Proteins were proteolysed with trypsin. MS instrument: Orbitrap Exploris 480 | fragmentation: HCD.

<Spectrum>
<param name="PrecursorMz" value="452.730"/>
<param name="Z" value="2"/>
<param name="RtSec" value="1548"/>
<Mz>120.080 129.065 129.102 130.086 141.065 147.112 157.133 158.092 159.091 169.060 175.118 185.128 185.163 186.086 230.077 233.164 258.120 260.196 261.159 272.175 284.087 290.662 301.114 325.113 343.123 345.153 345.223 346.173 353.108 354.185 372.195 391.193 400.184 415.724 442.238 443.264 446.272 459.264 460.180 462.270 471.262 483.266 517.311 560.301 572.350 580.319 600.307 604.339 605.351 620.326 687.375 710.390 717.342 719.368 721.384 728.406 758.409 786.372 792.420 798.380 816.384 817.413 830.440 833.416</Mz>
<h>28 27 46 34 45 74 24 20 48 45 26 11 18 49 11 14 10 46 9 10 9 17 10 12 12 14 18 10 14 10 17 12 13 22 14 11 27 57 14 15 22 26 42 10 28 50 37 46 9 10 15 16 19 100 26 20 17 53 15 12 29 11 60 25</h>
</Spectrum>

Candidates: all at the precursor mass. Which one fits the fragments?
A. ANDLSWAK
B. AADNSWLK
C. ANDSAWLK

It is C, ANDSAWLK. Tally of matched b and y ions: 6 for A, 4 for B and 9 for C.

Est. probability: 99%
Matched peaks: 719.37 y6+, 147.11 y1+, 186.09 b2+, 159.09 Imm-W, 129.10 y1-H2O+, 604.34 y5+, 260.20 y2+, 169.06 b2-NH3+, 517.31 y4+, 130.09 y1-NH3+, 816.38 y7-NH3+, 446.27 y3+, 833.42 y7+, 158.09 a2+, 345.15 internal-SAW, 460.18 internal-DSAW, 301.11 b3+, 284.09 b3-NH3+